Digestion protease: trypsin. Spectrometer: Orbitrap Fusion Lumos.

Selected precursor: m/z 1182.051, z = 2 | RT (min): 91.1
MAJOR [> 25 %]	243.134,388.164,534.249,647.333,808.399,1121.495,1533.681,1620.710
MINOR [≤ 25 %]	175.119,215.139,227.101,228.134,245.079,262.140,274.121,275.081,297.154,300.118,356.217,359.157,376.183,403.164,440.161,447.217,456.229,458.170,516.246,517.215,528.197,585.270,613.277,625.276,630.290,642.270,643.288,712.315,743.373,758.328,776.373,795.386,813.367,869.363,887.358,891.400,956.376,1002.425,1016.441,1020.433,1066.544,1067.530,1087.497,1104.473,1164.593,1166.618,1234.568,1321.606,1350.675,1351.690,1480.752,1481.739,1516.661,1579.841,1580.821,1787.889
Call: LEIC(+57.02)NLSPDSLTEDELSANDK (high)
Modifications: carbamidomethylation on C4 | Theoretical neutral mass: 2362.0846 Da | Share of listed intensity explained: 65% | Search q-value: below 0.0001 | Precursor neutral mass: 2362.087 Da | Order not shown by the fragments: L1-E2, P8-D9, D20-K21
Ions assigned: 215.139 -> a2; 228.134 -> NL internal; 243.134 -> b2; 262.140 -> y2; 274.121 -> IC(+57.02) internal; 275.081 -> C(+57.02)N internal; 300.118 -> SPD internal; 356.217 -> b3; 359.157 -> y3-17; 376.183 -> y3; 388.164 -> IC(+57.02)N internal; 403.164 -> EIC(+57.02) internal; 447.217 -> y4; 516.246 -> b4; 517.215 -> y5-17; 534.249 -> y5; 630.290 -> b5; 643.288 -> PDSLTE internal; 647.333 -> y6; 743.373 -> b6; 776.373 -> y7; 813.367 -> b7-17; 891.400 -> y8; 1002.425 -> y9-18; 1020.433 -> y9; 1104.473 -> y10-17; 1121.495 -> y10; 1234.568 -> y11; 1321.606 -> y12; 1516.661 -> y14-17; 1533.681 -> y14; 1620.710 -> y15